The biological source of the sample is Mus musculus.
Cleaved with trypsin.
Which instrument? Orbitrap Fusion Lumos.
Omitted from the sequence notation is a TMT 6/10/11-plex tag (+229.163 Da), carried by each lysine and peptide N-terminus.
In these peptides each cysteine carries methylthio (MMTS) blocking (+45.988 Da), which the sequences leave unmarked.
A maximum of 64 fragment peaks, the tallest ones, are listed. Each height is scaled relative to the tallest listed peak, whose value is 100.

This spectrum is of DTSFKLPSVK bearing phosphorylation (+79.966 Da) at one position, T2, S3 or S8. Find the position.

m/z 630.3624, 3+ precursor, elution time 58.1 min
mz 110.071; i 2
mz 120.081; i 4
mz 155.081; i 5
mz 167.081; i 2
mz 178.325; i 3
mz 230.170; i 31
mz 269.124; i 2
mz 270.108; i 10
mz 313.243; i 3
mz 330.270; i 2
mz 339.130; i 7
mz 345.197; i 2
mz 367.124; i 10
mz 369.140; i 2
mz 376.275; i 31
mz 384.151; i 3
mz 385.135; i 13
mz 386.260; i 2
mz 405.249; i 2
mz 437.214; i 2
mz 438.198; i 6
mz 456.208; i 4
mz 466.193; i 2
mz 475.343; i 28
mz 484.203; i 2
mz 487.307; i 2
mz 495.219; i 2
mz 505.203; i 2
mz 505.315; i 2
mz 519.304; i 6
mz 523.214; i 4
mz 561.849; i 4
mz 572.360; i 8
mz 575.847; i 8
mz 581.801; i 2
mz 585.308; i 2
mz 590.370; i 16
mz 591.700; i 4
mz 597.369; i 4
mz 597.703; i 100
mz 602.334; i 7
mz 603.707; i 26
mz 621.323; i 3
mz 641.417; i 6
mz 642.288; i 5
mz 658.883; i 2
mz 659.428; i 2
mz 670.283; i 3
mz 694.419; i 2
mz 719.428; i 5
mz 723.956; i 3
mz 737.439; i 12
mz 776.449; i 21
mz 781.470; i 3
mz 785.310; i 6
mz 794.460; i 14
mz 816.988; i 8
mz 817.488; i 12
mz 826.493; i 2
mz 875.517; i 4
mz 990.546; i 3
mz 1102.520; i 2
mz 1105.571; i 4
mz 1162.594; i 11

The evidence from b5++ at 519.304 and b6++ at 575.847 fits S8 and not S3. The modification must be on S8, not on T2, to fit b5++ at 519.304 and b6++ at 575.847. The modified residue is S8: DTSFKLPS(ph)VK.

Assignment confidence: 0.95
Explained peaks: immonium F (120.081) | cleaved tag (230.170) | b1 (345.197) | y1 (376.275) | y2 (475.343) | b5++ (519.304) | b6++ (575.847) | precursor-H3PO4+++ (597.703) | y4-H3PO4 (641.417) | b8-H3PO4++ (658.883) | y9-H3PO4++ (723.956)